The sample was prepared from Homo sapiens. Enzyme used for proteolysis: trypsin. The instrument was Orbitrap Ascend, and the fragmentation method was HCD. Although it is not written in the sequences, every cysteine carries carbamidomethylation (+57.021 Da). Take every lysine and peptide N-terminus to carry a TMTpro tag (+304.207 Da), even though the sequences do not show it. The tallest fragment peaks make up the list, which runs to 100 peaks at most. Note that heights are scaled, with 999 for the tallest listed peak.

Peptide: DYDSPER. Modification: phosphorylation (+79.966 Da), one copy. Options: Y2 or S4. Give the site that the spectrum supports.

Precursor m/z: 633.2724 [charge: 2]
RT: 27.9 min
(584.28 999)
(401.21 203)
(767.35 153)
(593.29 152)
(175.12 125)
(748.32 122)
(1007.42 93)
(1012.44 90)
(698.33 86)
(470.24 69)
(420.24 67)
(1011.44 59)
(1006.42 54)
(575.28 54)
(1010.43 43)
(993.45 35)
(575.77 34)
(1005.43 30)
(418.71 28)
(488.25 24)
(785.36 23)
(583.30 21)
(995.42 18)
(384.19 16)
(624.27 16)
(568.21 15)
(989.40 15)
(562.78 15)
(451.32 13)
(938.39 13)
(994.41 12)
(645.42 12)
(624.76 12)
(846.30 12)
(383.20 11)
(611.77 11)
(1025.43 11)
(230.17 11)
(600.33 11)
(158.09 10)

So it is S4: DYDS[+79.9663]PER. Fits S4, not Y2: y4 at 568.21, b2 at 583.30 and b3 at 698.33.

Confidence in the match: confident, 99%
Assigned peaks:
mz,ion
175.12,y1
401.21,y3
568.21,y4
846.30,y6
420.24,b1
583.30,b2
698.33,b3
158.09,y1-NH3
383.20,y3-H2O
384.19,y3-NH3
470.24,y4-H3PO4
748.32,y6-H3PO4
767.35,b4-H3PO4
993.45,b6-H3PO4
584.28,precursor-H3PO4(2+)
624.27,precursor-H2O(2+)
624.76,precursor-NH3(2+)